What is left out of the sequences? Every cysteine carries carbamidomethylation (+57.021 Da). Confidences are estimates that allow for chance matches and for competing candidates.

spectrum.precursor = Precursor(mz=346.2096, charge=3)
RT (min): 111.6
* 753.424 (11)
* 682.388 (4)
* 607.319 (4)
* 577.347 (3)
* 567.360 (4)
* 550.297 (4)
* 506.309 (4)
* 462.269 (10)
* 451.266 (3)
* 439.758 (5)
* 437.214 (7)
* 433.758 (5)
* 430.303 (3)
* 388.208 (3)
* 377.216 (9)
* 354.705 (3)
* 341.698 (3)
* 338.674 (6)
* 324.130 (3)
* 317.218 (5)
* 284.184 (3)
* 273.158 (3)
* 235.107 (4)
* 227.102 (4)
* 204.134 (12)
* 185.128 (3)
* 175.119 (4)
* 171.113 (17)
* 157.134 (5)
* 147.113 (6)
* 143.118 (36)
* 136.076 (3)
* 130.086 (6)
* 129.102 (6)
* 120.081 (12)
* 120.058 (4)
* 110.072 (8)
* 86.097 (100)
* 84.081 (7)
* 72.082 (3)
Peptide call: unknown

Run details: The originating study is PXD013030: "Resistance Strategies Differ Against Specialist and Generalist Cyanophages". Digestion: trypsin. Spectra from Q Exactive, fragmentation method HCD.